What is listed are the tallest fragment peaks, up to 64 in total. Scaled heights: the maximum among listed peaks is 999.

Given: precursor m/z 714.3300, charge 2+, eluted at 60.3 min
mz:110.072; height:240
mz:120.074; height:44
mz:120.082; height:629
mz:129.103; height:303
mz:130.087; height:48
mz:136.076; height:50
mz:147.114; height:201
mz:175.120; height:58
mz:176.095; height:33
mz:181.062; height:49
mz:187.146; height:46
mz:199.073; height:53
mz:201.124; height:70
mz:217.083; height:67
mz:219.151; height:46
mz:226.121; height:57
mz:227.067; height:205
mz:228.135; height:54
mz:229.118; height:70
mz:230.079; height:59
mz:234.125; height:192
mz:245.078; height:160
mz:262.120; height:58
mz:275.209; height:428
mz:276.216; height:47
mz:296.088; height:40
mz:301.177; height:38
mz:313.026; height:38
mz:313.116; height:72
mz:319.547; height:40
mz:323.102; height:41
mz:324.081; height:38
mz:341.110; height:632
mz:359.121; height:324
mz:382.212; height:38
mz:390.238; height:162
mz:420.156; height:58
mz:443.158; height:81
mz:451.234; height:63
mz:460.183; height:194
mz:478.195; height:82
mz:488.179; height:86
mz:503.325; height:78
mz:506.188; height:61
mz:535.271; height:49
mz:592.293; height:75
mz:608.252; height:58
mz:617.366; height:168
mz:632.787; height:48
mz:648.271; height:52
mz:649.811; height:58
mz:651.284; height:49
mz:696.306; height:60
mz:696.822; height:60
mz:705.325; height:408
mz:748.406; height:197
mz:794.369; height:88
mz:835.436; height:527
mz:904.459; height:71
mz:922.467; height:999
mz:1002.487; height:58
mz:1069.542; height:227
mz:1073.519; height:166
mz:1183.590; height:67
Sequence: EDNFSSMNLDKK - secure
Mods: none
Calculated mass: 1426.6398 Da
Precursor mass error: +3.9 ppm
Intensity explained: 77%
Backbone bonds with an ion: 11 of 11
Taxon: Homo sapiens
Residues whose order the peaks leave open: none
What each peak is:
- immonium F, 120.08
- y1-H2O, 129.10
- y1-NH3, 130.09
- y1, 147.11
- internal LD-CO, 201.12
- a2, 217.08
- b2-H2O, 227.07
- internal NL, 228.14
- internal LD, 229.12
- internal DN, 230.08
- internal NF-CO, 234.13
- b2, 245.08
- internal NF, 262.12
- y2, 275.21
- b3-H2O, 341.11
- b3, 359.12
- y3, 390.24
- internal SSMN, 420.16
- a4, 478.20
- b4-H2O, 488.18
- y4, 503.33
- b4, 506.19
- y9++, 535.27
- y10++, 592.29
- y5, 617.37
- y11++, 649.81
- precursor-H2O++, 705.33
- y6, 748.41
- y7, 835.44
- y8-H2O, 904.46
- y8, 922.47
- y9, 1069.54
- y10, 1183.59

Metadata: The origin of the sample is Homo sapiens. MS2 fragmentation method: HCD.